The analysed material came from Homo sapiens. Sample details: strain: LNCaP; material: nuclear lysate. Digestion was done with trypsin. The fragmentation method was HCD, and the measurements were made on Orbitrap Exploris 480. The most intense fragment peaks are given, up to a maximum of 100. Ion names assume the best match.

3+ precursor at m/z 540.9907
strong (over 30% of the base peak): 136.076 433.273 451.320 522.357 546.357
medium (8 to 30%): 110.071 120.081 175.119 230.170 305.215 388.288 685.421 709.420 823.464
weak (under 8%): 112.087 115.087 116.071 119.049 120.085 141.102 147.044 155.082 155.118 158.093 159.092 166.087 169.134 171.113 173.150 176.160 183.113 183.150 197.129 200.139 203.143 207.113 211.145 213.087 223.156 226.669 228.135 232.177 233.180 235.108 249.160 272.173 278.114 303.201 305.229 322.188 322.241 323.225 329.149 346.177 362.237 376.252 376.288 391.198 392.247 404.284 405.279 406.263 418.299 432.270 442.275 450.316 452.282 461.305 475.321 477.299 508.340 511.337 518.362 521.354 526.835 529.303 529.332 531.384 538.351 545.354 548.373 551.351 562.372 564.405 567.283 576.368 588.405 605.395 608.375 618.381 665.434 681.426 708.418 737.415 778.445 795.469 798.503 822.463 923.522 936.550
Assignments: 451.320 y1 +K[+304.2071]; 522.357 y2 +A; 685.421 y3 +Y; 798.503 y4 +I; 433.273 b1 +[+304.2071]-Q; 546.357 b2 +L; 709.420 b3 +Y; 823.464 b4 +N; 936.550 b5 +I; 529.332 b2-NH3; 405.279 a1; 518.362 a2; 681.426 a3; 795.469 a4; 200.139 NI-CO internal; 207.113 YA-CO internal; 228.135 NI internal; 235.108 YA internal; 278.114 YN internal; 391.198 LYN internal; 136.076 Imm-Y; 305.215 whole tag
Likeliest peptide: [+304.2071]-QLYNIYAK[+304.2071]
How sure: 0.99
Precursor error: -1.8 ppm | Intensity explained: 62% | Backbone bonds with an ion: 7 of 7 | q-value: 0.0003 | Protein match: ATP-dependent Clp protease proteolytic subunit, mitochondrial (CLPP, Q16740) | Taxon: Homo sapiens | Measured neutral mass: 1619.950 Da | Residues whose order the peaks leave open: none